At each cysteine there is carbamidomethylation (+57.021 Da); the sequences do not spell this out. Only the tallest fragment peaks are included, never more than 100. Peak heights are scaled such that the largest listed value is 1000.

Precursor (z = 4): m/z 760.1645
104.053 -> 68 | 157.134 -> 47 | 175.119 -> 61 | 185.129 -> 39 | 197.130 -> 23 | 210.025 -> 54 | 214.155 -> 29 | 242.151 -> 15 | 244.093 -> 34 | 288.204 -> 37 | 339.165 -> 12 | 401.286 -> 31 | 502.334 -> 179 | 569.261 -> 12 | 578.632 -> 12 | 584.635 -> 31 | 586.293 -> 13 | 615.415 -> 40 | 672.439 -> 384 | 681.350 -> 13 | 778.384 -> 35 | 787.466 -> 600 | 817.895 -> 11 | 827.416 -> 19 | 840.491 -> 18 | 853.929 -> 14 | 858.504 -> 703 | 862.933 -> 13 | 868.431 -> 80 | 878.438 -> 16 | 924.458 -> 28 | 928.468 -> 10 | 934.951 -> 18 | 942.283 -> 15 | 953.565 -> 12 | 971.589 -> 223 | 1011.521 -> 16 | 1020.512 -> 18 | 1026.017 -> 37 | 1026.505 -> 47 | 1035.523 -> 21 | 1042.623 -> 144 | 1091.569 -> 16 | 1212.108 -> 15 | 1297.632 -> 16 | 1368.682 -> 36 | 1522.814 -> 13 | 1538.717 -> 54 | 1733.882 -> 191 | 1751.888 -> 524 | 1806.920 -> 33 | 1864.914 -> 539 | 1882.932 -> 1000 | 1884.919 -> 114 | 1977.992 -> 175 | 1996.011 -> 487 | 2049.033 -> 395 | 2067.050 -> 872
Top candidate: QLNETIKDDNRVEPVMLAIADGLTLLR 99%
Mods: none
Formula: C131H225N37O43S
Monoisotopic mass: 3036.6278 Da
Explained intensity: 90%
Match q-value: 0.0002
Taxon: Acanthamoeba castellanii
Measured neutral mass: 3036.629 Da
Identified fragments:
* 175.119 = y1
* 288.204 = y2
* 401.286 = y3
* 502.334 = y4
* 615.415 = y5
* 672.439 = y6
* 787.466 = y7
* 858.504 = y8
* 971.589 = y9
* 1042.623 = y10
* 242.151 = b2
* 778.384 = b13^2+
* 1751.888 = b15
* 584.635 = b15^3+
* 1882.932 = b16
* 1996.011 = b17
* 2067.050 = b18
* 1212.108 = b22^2+
* 840.491 = y8-H2O
* 339.165 = b3-NH3
* 569.261 = b5-NH3
* 681.350 = b6-H2O
* 1733.882 = b15-H2O
* 1864.914 = b16-H2O
* 1977.992 = b17-H2O
* 2049.033 = b18-H2O
* 214.155 = a2
* 157.134 = int(LA-CO)
* 185.129 = int(LA)
* 197.130 = int(PV)
* 244.093 = int(NE)
* 104.053 = Imm-M

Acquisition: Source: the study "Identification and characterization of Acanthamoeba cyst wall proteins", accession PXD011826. Material from Acanthamoeba castellanii str. Neff was analysed. Conditions of this sample: strain: Neff; material: purified mature cyst walls. Proteolysis: trypsin.